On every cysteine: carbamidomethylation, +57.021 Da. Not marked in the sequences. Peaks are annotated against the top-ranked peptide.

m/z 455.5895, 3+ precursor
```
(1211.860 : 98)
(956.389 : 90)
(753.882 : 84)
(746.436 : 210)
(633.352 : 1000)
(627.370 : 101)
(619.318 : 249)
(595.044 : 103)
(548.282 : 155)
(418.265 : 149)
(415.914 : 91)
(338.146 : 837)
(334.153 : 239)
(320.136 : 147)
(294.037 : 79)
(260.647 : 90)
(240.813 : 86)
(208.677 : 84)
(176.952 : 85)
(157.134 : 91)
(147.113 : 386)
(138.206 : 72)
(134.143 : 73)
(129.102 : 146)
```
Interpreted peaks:
y1	147.11
y4	418.27
y6	633.35
y7	746.44
b3	338.15
b5	548.28
b6	619.32
y1-H2O	129.10
b3-H2O	320.14
Likeliest peptide: EHAPIALSQTGIK
Posterior probability: 99%
Could also be: nothing close
PTMs: none; Monoisotopic mass: 1363.7460 Da; Error: +0.5 ppm; Explained intensity: 69%; Bonds covered: 6 of 12; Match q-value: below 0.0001; Organism: Nitrososphaera viennensis; Observed mass: 1363.747 Da; Order not shown by the fragments: E1-A3, P4-I5, S8-Q9, T10-I12

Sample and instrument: Biological source: Nitrososphaera viennensis EN76. The study examines how the soil ammonia-oxidizing archaeon Nitrososphaera viennensis responds to copper limitation induced by the chelator TETA. Transcriptomics compared copper-limited and copper-replete cultures. Proteomics covered only two copper-limited cultures harvested on day 13, with no control proteomes. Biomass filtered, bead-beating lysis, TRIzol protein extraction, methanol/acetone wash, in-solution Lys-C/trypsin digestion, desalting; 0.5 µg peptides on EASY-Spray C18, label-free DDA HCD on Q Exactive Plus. Conditions of this sample: strain: EN76; material: cells; treatment: copper limitation (TETA chelator); time: 13 days; extract: TRIzol protein extract. Protein digestion was performed with trypsin. Recorded on Q Exactive Plus. The peak lists were processed by MaxQuant, which moves fragments of known charge to their 1+ m/z.